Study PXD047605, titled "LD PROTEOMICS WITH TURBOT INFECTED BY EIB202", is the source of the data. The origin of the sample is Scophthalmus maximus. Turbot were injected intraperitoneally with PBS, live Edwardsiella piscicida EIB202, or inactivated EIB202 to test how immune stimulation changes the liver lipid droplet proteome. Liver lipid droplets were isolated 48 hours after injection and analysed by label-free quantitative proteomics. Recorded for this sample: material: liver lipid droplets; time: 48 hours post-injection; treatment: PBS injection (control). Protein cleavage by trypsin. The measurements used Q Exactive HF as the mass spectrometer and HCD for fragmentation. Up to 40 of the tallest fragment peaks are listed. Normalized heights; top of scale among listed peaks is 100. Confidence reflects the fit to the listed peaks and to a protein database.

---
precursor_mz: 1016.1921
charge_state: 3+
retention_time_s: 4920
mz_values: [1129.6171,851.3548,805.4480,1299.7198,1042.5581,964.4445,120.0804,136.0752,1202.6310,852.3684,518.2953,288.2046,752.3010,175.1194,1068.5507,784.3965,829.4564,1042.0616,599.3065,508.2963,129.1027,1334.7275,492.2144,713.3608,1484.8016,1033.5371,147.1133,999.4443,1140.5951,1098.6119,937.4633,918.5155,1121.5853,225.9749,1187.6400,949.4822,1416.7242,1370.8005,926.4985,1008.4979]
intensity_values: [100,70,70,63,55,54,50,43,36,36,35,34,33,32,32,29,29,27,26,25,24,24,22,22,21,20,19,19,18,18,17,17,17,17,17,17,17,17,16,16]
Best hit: AYADAMEVIPSTLAENAGLNPISTVTELR 0.90
Mods: none | Formula: C132H216N34O46S | Precursor error: +7.1 ppm | Bond coverage: 13 of 28 | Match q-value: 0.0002
Matched peaks:
136.08 imm. Y
175.12 y1+
288.20 y2+
492.21 b5+
508.30 y9++
518.30 y4+
599.31 PSTLAE internal
752.30 b7+
805.45 y7+
851.35 b8+
918.52 y8+
964.44 b9+
1033.54 y20-NH3++
1042.06 y20++
1042.56 y20++ M+1
1098.61 y21++
1129.62 y10+
1299.72 y12+
1484.80 y14+